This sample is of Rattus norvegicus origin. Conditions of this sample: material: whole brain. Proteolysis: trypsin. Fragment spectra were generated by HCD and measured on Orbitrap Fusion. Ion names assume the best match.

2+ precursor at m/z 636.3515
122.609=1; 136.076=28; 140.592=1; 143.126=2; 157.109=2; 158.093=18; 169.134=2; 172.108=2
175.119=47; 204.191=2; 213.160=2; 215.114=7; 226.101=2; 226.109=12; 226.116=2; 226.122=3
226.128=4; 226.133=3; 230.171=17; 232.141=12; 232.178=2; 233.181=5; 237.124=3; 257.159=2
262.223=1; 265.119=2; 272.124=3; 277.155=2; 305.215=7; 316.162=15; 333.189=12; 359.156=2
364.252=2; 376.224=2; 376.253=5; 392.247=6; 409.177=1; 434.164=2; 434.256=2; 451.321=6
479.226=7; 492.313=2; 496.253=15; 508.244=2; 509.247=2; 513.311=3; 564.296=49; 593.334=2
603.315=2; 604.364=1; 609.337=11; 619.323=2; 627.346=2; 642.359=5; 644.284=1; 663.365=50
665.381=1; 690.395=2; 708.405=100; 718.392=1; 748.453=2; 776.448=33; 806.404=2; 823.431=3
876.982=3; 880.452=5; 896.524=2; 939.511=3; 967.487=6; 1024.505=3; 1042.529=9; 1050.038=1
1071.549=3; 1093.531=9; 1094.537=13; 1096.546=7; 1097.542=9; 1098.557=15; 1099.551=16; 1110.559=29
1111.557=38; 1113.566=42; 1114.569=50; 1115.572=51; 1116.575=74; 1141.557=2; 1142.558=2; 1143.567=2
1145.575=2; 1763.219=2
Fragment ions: {"y1 +R": 175.119, "y2 +G": 232.141, "y3 +T": 333.189, "y4 +Y": 496.253, "y5 +I": 609.337, "y6 +V": 708.405, "y7 +D": 823.431, "y8 +G": 880.452, "b1 +[TMTpro]-S": 392.247, "b3 +GD": 564.296, "b4 +V": 663.365, "b5 +I": 776.448, "b6 +Y": 939.511, "y1-18": 157.109, "y1-17": 158.093, "y2-17": 215.114, "y3-17": 316.162, "y4-17": 479.226, "y6-18": 690.395, "y7-17": 806.404, "a1": 364.252, "a5": 748.453, "prec-18(2+)": 627.346, "int(VI)": 213.160, "int(YT-28)": 237.124, "int(YT)": 265.119, "int(GDV)": 272.124, "int(IY)": 277.155, "int(VIY)": 376.224, "imm. Y": 136.076, "tag ion": 305.215}
Top hit: [TMTpro]-SGDVIYTGR
Estimated confidence: very strong, 99%
Chemical formula: C49[13C]7H91N13[15N]2O18
Calculated mass: 1270.6842 Da
Intensity explained: 48%
Bond coverage: 8 of 8
Residues whose order the peaks leave open: none